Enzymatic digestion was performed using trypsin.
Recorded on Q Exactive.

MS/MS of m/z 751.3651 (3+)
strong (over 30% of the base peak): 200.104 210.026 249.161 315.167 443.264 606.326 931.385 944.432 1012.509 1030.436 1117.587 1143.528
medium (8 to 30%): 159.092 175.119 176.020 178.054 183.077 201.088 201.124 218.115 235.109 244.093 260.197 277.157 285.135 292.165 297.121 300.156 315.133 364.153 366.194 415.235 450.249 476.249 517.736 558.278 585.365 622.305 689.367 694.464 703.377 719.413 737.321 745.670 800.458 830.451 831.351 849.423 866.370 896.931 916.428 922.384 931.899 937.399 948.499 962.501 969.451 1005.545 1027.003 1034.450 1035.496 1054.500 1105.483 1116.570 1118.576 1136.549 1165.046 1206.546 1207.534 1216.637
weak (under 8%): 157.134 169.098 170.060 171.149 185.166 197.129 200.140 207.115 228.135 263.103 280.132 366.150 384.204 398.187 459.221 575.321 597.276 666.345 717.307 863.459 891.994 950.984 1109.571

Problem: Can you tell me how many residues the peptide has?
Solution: Residues: 20.

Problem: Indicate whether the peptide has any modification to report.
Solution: No modification to report.

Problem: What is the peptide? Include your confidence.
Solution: AQPYHFGDGGIFDQIYKPAQ
Match confidence: 99%

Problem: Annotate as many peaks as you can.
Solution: y3 (315.167), y5 (606.326), b2 (200.104), b11 (1143.528), b10 (1030.436), y4 (443.264), y6 (719.413), b2-NH3 (183.077), y8 (962.501), y2-NH3 (201.088), y7-NH3 (830.451), y2 (218.115), y18²⁺ (1027.003), y16²⁺ (896.931), y9 (1109.571), b3-NH3 (280.132), internal PYH (398.187), internal PYHFGD (717.307), b5 (597.276), internal GGI (228.135)

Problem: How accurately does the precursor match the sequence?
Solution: By calculation the m/z is 751.3639, which means an error of +1.6 ppm.

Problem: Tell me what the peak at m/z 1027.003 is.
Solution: The peak at m/z 1027.003 is assigned to y18²⁺, which represents the last 18 residues (PYHFGDGGIFDQIYKPAQ), charge 2+.